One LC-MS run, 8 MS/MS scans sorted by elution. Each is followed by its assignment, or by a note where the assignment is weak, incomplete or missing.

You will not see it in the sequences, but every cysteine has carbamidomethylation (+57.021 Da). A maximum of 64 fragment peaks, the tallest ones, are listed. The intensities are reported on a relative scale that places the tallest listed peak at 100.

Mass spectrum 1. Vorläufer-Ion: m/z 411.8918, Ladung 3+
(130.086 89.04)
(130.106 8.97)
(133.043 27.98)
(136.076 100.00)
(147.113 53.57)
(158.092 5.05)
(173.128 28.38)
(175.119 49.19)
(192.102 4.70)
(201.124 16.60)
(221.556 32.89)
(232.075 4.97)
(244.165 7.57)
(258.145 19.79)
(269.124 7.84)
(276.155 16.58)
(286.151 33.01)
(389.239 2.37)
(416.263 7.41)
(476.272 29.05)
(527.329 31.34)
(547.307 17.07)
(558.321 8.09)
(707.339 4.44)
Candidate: Q[Deamidated]RLKCASLQ[Deamidated]K
Confidence: confident, 98%
Modifications: deamidation on Q1 and deamidation on Q9
Share of listed intensity explained: 64%
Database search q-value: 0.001
Ion assignments:
130.086: y1-NH3
147.113: y1
286.151: b2
527.329: b4
476.272: y4
173.128: internal SL-CO
133.043: imm C(cam)
258.145: y2-H2O
547.307: y5
201.124: internal SL
276.155: y2
558.321: internal RLKC
269.124: b2-NH3
232.075: internal CA
707.339: y6
389.239: y3

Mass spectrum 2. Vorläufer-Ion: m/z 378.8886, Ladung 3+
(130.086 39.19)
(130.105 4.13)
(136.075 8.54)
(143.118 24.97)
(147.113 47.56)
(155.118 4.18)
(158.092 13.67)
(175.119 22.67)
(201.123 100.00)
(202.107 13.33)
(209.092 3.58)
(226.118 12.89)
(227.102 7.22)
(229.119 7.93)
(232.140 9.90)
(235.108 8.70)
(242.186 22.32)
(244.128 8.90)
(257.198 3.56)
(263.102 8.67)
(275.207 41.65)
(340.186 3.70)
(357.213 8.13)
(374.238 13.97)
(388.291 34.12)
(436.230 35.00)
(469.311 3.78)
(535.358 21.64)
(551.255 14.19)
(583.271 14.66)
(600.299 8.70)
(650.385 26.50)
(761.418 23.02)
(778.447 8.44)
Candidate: KDLQN[Deamidated]FLKK
Confidence: confident, 99%
Modifications: deamidation on N5
Share of listed intensity explained: 73%
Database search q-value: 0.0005
Ion assignments:
201.123: internal DL-CO
147.113: y1
275.207: y2
130.086: y1-NH3
388.291: y3
650.385: y5
761.418: y6-NH3
242.186: internal LK
535.358: y4
583.271: b5-NH3
226.118: b2-H2O
244.128: b2
235.108: internal N[Deamidated]F-CO
600.299: b5
263.102: internal N[Deamidated]F
778.447: y6
357.213: b3
229.119: internal DL
227.102: b2-NH3
340.186: b3-NH3
257.198: y2-H2O

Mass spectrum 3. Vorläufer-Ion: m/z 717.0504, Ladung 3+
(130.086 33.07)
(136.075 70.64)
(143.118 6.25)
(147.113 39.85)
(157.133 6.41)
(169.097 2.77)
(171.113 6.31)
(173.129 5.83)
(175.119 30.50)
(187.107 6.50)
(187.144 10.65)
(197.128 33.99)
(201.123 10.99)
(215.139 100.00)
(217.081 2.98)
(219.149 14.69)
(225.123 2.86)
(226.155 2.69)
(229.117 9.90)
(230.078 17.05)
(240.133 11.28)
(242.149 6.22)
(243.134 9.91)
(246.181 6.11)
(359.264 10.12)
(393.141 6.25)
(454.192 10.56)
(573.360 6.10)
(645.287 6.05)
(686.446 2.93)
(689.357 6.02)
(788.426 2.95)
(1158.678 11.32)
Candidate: Q[Deamidated]INDYVEKGTQ[Deamidated]GKIVDLVK
Confidence: tentative, 45%
Runners-up: QIN[Deamidated]DYVEKGTQ[Deamidated]GKIVDLVK (doubtful, 35%)
The doubt is over which residue is modified.
Ion assignments, taking the likeliest candidate:
215.139: a2
136.075: imm Y
147.113: y1
130.086: y1-NH3
230.078: internal ND
1158.678: y11
201.123: internal VE-CO
454.192: b4-H2O
359.264: y3
243.134: b2
229.117: internal VE
393.141: internal NDY
246.181: y2
573.360: y5
686.446: y6
225.123: b2-H2O

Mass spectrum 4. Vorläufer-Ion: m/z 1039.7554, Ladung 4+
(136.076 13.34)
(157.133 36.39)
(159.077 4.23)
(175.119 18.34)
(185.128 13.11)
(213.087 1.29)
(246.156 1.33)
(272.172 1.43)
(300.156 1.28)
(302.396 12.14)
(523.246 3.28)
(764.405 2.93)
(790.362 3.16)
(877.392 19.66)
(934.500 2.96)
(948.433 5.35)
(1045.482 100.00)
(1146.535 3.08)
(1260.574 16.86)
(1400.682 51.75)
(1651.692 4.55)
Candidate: ALASECAQHLSLPLRYVVVSHTAGSSCNTPASCQQQAR as its M+1 isotope
Confidence: fairly confident, 90%
Modifications: only the fixed ones
Share of listed intensity explained: 77%
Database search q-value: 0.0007
Ion assignments:
1045.482: y9
157.133: a2
877.392: y7
175.119: y1
1260.574: y11
136.076: imm Y
185.128: b2
948.433: y8
1651.692: y15
159.077: internal AS
523.246: y9²⁺
790.362: y6
1146.535: y10
246.156: y2

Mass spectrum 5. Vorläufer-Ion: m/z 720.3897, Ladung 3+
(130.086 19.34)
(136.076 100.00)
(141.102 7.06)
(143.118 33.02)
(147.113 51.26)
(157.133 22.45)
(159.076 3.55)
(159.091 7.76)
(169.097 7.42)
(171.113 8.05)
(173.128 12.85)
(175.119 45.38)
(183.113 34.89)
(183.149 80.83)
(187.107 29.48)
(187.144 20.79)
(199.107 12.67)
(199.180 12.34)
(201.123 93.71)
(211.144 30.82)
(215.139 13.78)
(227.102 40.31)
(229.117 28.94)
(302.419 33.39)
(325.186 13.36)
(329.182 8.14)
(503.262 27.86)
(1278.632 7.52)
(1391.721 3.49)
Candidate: EVPLNTIIFMGRVANPCVK as its M+1 isotope
Confidence: fairly confident, 90%
Modifications: only the fixed ones
Share of listed intensity explained: 31%
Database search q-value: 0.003
Ion assignments:
201.123: a2
147.113: y1
229.117: b2
503.262: y4
130.086: y1-NH3
325.186: internal PLN
329.182: internal LNT
1278.632: y11
1391.721: y12

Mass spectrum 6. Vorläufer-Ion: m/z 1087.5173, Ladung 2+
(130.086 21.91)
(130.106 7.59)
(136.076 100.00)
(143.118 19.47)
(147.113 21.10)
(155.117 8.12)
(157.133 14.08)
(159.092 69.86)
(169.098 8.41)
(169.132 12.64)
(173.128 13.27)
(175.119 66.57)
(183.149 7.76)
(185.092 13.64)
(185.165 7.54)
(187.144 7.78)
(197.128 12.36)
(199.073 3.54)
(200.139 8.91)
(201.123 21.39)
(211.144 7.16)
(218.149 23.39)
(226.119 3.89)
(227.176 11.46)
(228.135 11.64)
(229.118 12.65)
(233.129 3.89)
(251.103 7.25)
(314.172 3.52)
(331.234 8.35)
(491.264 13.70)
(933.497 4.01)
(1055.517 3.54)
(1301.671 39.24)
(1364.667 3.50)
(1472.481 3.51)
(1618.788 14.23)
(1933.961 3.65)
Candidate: LGM[Oxidation]DGYRGISLAN[Deamidated]WMCLAK as its M+1 isotope
Confidence: tentative, 60%
Runners-up: LGM[Oxidation]DGYRGISLANWMCLAK as its M+2 isotope (doubtful, 10%)
A deamidated peptide is hard to tell from a heavier isotope of the unmodified one.
Ion assignments, taking the likeliest candidate:
136.076: imm Y
159.092: imm W
218.149: y2
130.086: y1-NH3
201.123: y2-NH3
147.113: y1
143.118: a2
491.264: y4
200.139: y2-H2O
331.234: y3
1364.667: y12

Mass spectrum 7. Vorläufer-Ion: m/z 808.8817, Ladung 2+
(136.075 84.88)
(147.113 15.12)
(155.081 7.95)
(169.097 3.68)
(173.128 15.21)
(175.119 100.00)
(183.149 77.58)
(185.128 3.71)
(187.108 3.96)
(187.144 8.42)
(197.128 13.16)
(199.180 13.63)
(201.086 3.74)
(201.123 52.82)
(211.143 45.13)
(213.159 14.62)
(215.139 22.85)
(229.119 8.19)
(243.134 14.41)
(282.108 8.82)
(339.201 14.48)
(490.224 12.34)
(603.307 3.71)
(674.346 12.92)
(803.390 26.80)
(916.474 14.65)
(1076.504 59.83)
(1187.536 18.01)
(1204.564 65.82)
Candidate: DSPIQCIQ[Deamidated]AIAEN[Deamidated]R
Confidence: confident, 99%
Modifications: deamidation on Q8 and deamidation on N13
Share of listed intensity explained: 68%
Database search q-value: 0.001
Ion assignments:
175.119: y1
183.149: internal PI-CO
1204.564: y10
1076.504: y9
211.143: internal PI
803.390: y7
215.139: internal IQ[Deamidated]-CO
1187.536: y10-NH3
916.474: y8
339.201: internal PIQ
243.134: internal IQ[Deamidated]
674.346: y6
490.224: y4
282.108: b3-H2O
201.086: internal Q[Deamidated]A
185.128: internal AI
603.307: y5

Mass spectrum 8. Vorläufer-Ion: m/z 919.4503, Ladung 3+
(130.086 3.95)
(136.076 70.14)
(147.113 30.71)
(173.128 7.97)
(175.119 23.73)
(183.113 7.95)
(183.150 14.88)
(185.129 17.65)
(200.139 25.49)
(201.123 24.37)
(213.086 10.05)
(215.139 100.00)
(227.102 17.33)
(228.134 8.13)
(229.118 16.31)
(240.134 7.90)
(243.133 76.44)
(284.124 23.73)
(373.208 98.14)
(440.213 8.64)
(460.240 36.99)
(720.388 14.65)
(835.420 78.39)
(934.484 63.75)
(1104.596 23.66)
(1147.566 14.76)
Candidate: IEDGFSLKEQLQ[Deamidated]DM[Oxidation]GLVDLFSPEK as its M+1 isotope
Confidence: fairly confident, 85%
Modifications: deamidation on Q12 and oxidation on M14
Share of listed intensity explained: 75%
Ion assignments:
215.139: a2
373.208: y3
835.420: y7
243.133: b2
934.484: y8
460.240: y4
147.113: y1
201.123: internal SL
1104.596: y10
227.102: internal PE
229.118: internal DL
1147.566: b10
720.388: y6
173.128: internal SL-CO
183.113: internal SL-H2O
130.086: y1-NH3

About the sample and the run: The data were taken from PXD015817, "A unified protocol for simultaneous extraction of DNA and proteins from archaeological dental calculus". The sample derives from Homo sapiens. The sample: material: archaeological dental calculus. For digestion, trypsin was used. The measurements were made on Q Exactive.